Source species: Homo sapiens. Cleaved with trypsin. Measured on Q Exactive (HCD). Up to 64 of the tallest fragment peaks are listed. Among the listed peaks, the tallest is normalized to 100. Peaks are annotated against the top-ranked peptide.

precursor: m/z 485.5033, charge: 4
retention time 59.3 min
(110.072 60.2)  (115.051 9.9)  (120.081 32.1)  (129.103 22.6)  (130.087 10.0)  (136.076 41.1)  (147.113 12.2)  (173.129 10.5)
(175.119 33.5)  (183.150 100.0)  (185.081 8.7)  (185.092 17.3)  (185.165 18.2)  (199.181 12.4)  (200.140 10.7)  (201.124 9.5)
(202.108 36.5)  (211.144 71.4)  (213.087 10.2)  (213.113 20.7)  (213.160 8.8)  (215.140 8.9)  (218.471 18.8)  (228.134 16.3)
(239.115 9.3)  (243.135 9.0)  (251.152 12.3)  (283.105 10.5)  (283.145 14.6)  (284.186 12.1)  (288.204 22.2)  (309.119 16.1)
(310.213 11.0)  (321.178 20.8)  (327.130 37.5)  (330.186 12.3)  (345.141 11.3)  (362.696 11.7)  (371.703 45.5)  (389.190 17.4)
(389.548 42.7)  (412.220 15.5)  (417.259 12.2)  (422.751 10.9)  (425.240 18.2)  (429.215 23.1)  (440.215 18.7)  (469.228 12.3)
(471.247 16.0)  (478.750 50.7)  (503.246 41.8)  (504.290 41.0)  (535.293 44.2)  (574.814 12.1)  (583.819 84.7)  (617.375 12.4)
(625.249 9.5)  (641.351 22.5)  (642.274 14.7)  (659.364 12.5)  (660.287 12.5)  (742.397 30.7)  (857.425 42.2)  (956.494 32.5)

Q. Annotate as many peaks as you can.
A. {"y1+ +R": 175.12, "y2+ +K(gg)": 417.26, "y3+ +S": 504.29, "y4+ +H": 641.35, "y4++": 321.18, "y5+ +T": 742.40, "y5++": 371.70, "y6+ +D": 857.43, "y6++": 429.22, "y7+ +V": 956.49, "y7++": 478.75, "y8++ +L": 535.29, "y9++ +P": 583.82, "y9+++": 389.55, "b3+ +ETN": 345.14, "b6+ +LDS": 660.29, "y5-H2O++": 362.70, "y9-H2O++": 574.81, "b2-H2O+": 213.09, "b3-H2O+": 327.13, "b4-H2O+": 440.22, "b6-H2O+": 642.27, "int SL-CO": 173.13, "int LP-CO": 183.15, "int LV-CO": 185.17, "int NL-CO": 200.14, "int SL": 201.12, "int LP": 211.14, "int LV": 213.16, "int NL": 228.13, "int TH": 239.12, "int PLV": 310.21, "int PLVD": 425.24, "imm H": 110.07}

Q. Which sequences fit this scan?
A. ETNLDSLPLVDTHSK(gg)R [very strong]

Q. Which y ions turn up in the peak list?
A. y1, y2, y3, y4, y5, y6, y7, y8 and y9.

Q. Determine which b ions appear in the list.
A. b3 and b6.